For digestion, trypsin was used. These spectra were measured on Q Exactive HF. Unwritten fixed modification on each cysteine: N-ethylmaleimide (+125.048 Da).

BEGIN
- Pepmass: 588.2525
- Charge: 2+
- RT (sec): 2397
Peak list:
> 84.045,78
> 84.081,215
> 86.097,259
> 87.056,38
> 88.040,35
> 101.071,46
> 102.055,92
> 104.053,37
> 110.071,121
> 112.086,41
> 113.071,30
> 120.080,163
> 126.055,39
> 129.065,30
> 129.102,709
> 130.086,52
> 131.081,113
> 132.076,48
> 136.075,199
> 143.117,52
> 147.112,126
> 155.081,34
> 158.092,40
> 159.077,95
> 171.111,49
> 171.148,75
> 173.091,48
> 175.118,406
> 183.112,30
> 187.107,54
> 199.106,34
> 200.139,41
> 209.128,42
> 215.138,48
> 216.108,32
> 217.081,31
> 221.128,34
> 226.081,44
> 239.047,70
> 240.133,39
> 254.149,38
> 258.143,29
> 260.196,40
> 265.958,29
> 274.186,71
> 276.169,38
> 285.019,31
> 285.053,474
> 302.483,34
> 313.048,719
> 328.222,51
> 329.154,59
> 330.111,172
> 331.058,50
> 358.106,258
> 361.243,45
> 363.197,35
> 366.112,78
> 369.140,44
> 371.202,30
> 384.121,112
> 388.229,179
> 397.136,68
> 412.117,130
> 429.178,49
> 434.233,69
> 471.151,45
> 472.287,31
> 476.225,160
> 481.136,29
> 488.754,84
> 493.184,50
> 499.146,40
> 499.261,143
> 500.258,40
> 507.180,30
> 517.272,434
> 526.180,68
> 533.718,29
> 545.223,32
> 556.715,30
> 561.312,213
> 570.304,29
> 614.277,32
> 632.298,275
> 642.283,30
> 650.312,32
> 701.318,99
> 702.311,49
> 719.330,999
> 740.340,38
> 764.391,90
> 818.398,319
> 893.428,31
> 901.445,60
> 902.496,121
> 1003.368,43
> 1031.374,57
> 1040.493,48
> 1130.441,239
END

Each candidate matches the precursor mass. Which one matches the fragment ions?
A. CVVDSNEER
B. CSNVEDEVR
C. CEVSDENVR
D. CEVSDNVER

The answer is CEVSDENVR, option C. Match counts for b and y ions: 1 for A, 2 for B, 8 for C and 6 for D.

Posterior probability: 99%
Identified fragments: Imm-E-18 at 84.045 | Imm-N at 87.056 | Imm-D at 88.040 | Imm-E at 102.055 | Imm-R-17 at 112.086 | y1-17 at 158.092 | y1 at 175.118 | y2 at 274.186 | a2 at 330.111 | b2 at 358.106 | y3-17 at 371.202 | y3 at 388.229 | a3 at 429.178 | y4-18 at 499.261 | y4 at 517.272 | y5 at 632.298 | y6-18 at 701.318 | y6 at 719.330 | y7 at 818.398